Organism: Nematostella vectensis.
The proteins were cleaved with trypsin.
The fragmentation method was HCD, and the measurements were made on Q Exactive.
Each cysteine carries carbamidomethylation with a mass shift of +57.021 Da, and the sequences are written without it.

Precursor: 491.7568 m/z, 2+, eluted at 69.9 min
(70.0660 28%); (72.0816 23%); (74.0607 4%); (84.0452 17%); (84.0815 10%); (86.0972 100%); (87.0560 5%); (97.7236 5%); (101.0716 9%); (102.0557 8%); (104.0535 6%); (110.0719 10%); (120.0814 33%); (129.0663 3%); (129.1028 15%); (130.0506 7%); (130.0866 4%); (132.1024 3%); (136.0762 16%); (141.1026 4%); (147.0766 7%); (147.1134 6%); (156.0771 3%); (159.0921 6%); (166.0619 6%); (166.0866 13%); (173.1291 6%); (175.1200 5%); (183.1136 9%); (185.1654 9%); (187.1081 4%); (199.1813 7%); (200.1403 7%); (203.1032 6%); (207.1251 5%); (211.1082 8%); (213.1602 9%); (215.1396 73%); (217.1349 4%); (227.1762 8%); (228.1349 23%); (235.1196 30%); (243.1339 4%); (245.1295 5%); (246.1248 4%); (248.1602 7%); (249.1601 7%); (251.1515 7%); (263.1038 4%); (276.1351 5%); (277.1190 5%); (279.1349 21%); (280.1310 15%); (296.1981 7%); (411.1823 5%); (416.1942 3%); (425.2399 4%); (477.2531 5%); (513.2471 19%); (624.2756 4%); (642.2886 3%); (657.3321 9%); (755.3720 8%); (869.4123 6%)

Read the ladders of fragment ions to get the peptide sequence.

Given a precursor m/z of 491.7568 and a charge of 2+, the neutral mass equals 981.499 Da.

y series, read from the C-terminus, starting from water plus a proton (19.018):
y2 279.1349: +260.1171 = possibly L/I + M(+15.99), or P + Y
y3 416.1942: +137.0593 = H
y4 513.2471: +97.0529 = P
y5 642.2886: +129.0415 = E
y6 755.3720: +113.0834 = L/I
y7 869.4123: +114.0403 = N
Whole peptide (MH+) minus the last y ion: 113.09 = L/I

Reading, N- to C-terminus: LNLEPH[gap 260.1171] (unresolved stretches are given as masses). Each L may be isoleucine.

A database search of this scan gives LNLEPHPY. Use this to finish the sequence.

PY accounts for the 260.1171 gap (calc. 260.116).
Total: 981.492 Da calculated, 981.499 Da from the precursor.

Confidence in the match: 0.99
Annotated peaks:
mz,ion
86.10,imm(L/I)
70.07,imm(P)
228.13,b2
279.13,y2
513.25,y4
84.05,imm(E-H2O)
136.08,imm(Y)
110.07,imm(H)
211.11,b2-NH3
102.06,imm(E)
755.37,y6
200.14,a2
869.41,y7
87.06,imm(N)
624.28,y5-H2O
642.29,y5
416.19,y3